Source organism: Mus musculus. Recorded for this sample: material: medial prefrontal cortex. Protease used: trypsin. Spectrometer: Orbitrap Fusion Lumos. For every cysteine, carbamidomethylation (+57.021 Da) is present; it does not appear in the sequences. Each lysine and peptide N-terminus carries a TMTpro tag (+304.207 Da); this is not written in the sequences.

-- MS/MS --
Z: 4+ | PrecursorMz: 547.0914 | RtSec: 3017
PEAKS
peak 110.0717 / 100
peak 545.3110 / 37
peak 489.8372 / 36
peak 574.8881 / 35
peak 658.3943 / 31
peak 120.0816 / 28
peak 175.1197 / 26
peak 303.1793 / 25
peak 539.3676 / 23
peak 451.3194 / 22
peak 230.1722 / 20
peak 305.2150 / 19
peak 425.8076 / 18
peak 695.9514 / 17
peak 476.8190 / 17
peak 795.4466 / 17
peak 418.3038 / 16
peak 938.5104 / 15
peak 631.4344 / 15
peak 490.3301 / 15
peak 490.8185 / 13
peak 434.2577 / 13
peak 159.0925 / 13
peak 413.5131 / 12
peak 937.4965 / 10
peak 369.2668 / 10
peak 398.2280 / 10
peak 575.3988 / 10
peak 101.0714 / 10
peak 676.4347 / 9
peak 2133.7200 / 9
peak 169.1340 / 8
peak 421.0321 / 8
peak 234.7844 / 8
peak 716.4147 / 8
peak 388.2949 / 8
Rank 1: KLQVALEHILEQR
Confidence: 0.99
Molecular formula: C86[13C]14H171N23[15N]4O26
Precursor error: +5.7 ppm
Bonds covered: 11 of 12
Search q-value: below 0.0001
Neutral mass: 2184.336 Da
Residues whose order the peaks leave open: L10-E11
Peak assignments: y1 = 175.1197 | y2 = 303.1793 | y4 = 545.3110 | y5 = 658.3943 | y6 = 795.4466 | y6^2+ = 398.2280 | b1^2+ = 369.2668 | b2^2+ = 425.8076 | b3^2+ = 489.8372 | b4^2+ = 539.3676 | b5^2+ = 574.8881 | b6^2+ = 631.4344 | b7^2+ = 695.9514 | y12-17^2+ = 716.4147 | imm. Q = 101.0714 | imm. H = 110.0717 | tag ion = 305.2150